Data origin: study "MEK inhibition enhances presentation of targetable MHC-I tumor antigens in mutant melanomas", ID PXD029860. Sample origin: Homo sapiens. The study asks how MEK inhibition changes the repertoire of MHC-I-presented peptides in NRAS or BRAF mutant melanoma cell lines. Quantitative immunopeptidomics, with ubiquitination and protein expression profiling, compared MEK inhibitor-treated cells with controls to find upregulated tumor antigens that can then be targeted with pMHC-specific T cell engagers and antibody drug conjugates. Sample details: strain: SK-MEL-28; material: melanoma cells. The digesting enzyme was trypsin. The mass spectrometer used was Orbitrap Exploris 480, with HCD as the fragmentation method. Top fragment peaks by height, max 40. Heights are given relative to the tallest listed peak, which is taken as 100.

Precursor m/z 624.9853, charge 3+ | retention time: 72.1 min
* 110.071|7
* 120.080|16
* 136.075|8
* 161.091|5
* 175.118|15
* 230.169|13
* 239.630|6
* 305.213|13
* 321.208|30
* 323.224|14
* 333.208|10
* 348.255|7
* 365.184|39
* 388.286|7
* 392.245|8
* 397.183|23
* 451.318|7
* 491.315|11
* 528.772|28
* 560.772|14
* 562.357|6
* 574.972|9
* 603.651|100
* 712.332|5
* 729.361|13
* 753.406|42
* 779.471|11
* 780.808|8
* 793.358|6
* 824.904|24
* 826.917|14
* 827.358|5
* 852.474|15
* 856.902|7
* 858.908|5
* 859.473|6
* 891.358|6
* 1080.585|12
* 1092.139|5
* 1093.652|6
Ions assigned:
175.118,y1 +R
239.630,y3(2+) +M[Oxidation]R
793.358,y6 +GEE
397.183,y6(2+)
560.772,y9(2+) +VLD
392.245,b1 +[TMTpro]-S
491.315,b2 +V
753.406,b4 +FD
852.474,b5 +V
1080.585,b7 +LD
729.361,y6-CH4SO
365.184,y6-CH4SO(2+)
891.358,y7-NH3
528.772,y9-CH4SO(2+)
603.651,precursor-CH4SO(3+)
120.080,imm. F
305.213,intact tag
Match: [TMTpro]-SVFDVLDGEEM[Oxidation]RR (very high)
Molecular formula: C73[13C]7H130N20[15N]2O27S
Calculated mass: 1871.9372 Da
Error: -1.7 ppm
Explained intensity: 63%
Taxon: Homo sapiens
Residues whose order the peaks leave open: F3-D4, L6-D7, G8-E10, M11-R12